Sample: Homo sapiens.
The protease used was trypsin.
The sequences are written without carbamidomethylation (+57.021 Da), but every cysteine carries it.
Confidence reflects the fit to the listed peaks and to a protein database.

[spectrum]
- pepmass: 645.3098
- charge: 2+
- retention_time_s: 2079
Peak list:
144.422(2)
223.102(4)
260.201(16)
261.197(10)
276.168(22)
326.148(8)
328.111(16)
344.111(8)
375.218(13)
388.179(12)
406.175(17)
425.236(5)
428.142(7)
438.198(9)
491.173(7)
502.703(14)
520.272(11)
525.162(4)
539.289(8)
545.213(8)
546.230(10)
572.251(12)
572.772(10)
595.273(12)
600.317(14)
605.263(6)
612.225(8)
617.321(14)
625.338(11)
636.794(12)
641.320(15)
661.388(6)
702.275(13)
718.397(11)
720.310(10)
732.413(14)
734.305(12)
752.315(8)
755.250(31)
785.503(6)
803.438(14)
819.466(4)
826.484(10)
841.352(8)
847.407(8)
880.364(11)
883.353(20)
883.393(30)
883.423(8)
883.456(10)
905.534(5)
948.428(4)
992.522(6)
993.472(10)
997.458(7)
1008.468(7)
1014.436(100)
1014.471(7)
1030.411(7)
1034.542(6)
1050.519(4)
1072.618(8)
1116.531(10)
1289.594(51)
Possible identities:
1) FKMEESYDLK | 98%
Calculated monoisotopic mass: 1288.6009 Da
Cleavages seen: 6 of 9
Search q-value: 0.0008
Precursor neutral mass: 1288.605 Da
Peak identities:
- y3, 375.218
- y7, 883.393
- y8, 1014.436
- b2, 276.168
- b6, 752.315
- b8, 1030.411
- b9++, 572.251
- y4-H2O, 520.272
- b6-H2O, 734.305
- p-NH3++, 636.794
- p, 1289.594